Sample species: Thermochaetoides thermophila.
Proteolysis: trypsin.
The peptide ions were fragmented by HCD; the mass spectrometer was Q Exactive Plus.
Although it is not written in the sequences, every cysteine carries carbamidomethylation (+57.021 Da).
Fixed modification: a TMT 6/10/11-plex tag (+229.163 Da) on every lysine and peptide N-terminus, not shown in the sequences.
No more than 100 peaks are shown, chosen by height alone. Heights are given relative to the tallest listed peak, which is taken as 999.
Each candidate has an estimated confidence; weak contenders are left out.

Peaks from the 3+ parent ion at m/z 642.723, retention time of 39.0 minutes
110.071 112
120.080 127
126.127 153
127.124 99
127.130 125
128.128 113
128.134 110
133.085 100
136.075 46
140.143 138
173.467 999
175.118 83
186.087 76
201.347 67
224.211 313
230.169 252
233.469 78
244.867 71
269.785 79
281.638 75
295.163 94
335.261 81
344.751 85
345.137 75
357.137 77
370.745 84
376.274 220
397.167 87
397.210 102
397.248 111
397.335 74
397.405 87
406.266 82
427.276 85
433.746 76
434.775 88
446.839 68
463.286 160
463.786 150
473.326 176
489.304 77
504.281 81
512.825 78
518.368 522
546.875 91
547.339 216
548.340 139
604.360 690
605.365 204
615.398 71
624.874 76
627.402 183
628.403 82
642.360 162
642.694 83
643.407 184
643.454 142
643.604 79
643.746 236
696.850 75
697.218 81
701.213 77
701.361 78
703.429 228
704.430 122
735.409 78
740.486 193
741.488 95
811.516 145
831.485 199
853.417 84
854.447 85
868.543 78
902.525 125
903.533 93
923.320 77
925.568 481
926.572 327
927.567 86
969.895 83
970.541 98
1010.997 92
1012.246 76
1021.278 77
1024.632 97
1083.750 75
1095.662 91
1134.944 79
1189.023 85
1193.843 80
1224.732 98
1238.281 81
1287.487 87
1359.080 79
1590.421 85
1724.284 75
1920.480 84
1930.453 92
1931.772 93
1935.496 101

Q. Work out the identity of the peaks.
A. 376.274 y1, 547.339 y3, 604.360 y4, 703.429 y5, 831.485 y7, 902.525 y8, 627.402 b5, 740.486 b6, 811.516 b7, 868.543 b8, 925.568 b9, 1024.632 b10, 1095.662 b11, 186.087 int. AGG, 230.169 whole tag, 126.127 reporter ion, 127.124 reporter ion, 127.130 reporter ion, 128.128 reporter ion, 128.134 reporter ion, 548.340 y3 M+1, 605.365 y4 M+1, 628.403 b5 M+1, 704.430 y5 M+1, 741.488 b6 M+1, 903.533 y8 M+1, 926.572 b9 M+1, 927.567 b9 M+2

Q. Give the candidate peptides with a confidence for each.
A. GILGGIAGGVAGAVGGNK [confident]

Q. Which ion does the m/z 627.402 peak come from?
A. For m/z 627.402, the assignment is b5: the first 5 residues (GILGG), charge 1+.

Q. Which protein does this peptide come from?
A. LysM domain-containing protein (CTHT_0025200, G0S5W8, Chaetomium thermophilum), residues 45 to 62.

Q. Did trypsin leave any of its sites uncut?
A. There are none.